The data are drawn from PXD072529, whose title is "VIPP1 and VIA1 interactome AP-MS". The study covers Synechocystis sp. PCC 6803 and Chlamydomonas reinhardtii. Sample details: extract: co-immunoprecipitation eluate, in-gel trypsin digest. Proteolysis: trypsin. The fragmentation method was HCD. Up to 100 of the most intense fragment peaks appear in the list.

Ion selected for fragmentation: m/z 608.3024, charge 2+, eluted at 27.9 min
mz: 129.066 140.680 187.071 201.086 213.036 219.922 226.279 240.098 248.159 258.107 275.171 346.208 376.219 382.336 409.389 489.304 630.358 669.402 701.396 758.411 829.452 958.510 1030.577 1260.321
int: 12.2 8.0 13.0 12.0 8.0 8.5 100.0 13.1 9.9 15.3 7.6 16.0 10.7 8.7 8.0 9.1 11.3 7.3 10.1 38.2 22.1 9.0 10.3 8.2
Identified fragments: 275.171 [y3], 346.208 [y4], 630.358 [y8], 701.396 [y9], 758.411 [y10], 829.452 [y11], 958.510 [y12], 187.071 [b2], 258.107 [b3], 240.098 [b3-H2O], 129.066 [AG internal], 201.086 [AE internal]
Proposed sequence: ADAEAGAGGAVAGAK
Chance of being right: 0.99
Mass error: +0.9 ppm; Share of listed intensity explained: 48%; Bond coverage: 8 of 14; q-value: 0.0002; Protein: Uncharacterized protein (CHLRE_12g513500v5, A0A2K3D3K4); Location: 779-793; Species: Chlamydomonas reinhardtii; Measured neutral mass: 1214.590 Da